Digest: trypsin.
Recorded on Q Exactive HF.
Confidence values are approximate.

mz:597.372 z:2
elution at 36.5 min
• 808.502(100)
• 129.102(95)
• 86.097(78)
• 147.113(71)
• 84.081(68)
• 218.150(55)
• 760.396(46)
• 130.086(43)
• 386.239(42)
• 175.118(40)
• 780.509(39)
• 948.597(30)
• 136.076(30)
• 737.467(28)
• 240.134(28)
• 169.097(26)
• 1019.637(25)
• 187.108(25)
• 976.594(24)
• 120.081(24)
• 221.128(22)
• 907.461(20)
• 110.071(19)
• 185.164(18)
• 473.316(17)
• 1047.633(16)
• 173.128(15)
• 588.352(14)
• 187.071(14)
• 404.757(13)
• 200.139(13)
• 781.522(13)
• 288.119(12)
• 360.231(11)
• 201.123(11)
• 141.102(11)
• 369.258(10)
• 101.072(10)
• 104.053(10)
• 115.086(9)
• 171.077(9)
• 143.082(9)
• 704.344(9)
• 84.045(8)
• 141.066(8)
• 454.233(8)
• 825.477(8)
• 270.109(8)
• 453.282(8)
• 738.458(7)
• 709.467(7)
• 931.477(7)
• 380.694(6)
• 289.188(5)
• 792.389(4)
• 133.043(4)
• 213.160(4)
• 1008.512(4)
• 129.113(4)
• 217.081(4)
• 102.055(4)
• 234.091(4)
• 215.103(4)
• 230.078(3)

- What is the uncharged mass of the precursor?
  Multiplying (m/z − 1.00728) by 2 gives a neutral mass of 1192.729 Da.

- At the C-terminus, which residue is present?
  The residue is lysine (K).

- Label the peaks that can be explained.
  K-NH3 immonium at 84.08, L/I immonium at 86.10, int(AA-CO) at 115.09, y1-H2O at 129.10, R immonium at 129.11, y1-NH3 at 130.09, int(AP-CO) at 141.10, int(AA) at 143.08, y1 at 147.11, int(AP) at 169.10, a2 at 185.16, y2-H2O at 200.14, y2-NH3 at 201.12, b2 at 213.16, y2 at 218.15, int(AAP) at 240.13, y3 at 289.19, b7-H2O^2 at 360.23, b3 at 369.26, y4 at 386.24, b8^2 at 404.76, b9^2 at 453.28, a7 at 709.47, b7 at 737.47, a8 at 780.51, b8 at 808.50, y9 at 825.48, a10 at 948.60, b10 at 976.59, a11 at 1019.64, b11 at 1047.63

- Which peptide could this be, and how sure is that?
  IVRPISAAPAAK, probability 99%